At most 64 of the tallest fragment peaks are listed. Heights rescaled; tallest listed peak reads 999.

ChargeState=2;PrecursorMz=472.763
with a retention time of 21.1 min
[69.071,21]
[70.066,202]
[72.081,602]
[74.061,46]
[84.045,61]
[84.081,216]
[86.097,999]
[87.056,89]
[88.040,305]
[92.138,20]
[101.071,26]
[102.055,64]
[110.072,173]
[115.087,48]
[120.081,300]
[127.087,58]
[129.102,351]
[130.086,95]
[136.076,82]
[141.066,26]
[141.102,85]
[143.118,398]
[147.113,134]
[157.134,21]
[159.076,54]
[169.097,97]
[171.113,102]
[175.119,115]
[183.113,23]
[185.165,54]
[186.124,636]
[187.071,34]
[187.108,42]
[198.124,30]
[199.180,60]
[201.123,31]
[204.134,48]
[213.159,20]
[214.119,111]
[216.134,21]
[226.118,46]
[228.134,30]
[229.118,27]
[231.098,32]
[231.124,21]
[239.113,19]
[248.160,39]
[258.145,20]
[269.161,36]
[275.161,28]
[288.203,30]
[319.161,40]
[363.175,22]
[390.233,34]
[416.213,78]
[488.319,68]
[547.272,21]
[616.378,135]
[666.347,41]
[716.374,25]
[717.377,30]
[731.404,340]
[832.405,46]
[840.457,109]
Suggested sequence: NVDGATVIR (75%); else another sequence or form (25%)
Peaks accounted for: {"y1": 175.119, "y2": 288.203, "y4": 488.319, "y6": 616.378, "y7": 731.404, "b2": 214.119, "a1": 87.056, "a2": 186.124, "internal-TV-H2O": 183.113, "internal-VI-CO": 185.165, "internal-TV": 201.123, "internal-VI": 213.159, "imm V": 72.081, "imm T": 74.061, "imm L/I": 86.097, "imm D": 88.040}

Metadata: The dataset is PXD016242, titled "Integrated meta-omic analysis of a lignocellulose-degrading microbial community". Sample details: organism: SEM1b microbial consortium (Ruminiclostridium thermocellum, Coprothermobacter proteolyticus, Methanothermobacter thermautotrophicus and others); material: cells from culture; medium: spruce cellulose medium; time: 23 h. Protease used: trypsin. Mass spectrometer Q Exactive, fragmentation HCD.